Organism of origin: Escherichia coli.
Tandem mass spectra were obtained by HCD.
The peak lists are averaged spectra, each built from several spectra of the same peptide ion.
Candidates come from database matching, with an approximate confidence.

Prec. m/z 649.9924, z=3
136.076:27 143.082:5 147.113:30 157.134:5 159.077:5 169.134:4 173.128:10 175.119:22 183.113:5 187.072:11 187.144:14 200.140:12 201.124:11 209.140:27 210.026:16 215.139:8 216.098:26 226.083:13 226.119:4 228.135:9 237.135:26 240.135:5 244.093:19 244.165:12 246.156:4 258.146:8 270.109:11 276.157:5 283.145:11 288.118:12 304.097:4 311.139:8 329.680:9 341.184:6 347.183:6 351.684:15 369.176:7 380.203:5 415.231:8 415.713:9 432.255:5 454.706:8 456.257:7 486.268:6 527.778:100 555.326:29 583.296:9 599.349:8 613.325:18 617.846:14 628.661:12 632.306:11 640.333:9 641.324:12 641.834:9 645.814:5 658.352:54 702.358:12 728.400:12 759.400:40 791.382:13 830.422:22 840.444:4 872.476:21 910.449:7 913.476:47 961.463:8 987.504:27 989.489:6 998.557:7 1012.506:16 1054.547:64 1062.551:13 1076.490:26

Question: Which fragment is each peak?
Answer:
* 147.113 = y1 +K
* 276.157 = y2 +E
* 432.255 = y3 +R
* 658.352 = y5 +PE
* 329.680 = y5(2+)
* 759.400 = y6 +T
* 380.203 = y6(2+)
* 872.476 = y7 +I
* 987.504 = y8 +D
* 456.257 = b4
* 555.326 = b5 +V
* 702.358 = b6 +M(ox)
* 351.684 = b6(2+)
* 830.422 = b8 +AG
* 415.713 = b8(2+)
* 961.463 = b9 +M
* 1076.490 = b10 +D
* 645.814 = b12(2+) +IT
* 258.146 = y2-18
* 415.231 = y3-17
* 640.333 = y5-18
* 641.324 = y5-17
* 628.661 = precursor-64(3+)
* 304.097 = internal GMD

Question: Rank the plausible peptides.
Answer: RVEAVM(ox)AGMDITPEREK
P(correct): 0.99

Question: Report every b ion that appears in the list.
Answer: b4, b5, b6, b8, b9, b10 and b12.

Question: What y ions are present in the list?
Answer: y1, y2, y3, y5, y6, y7 and y8.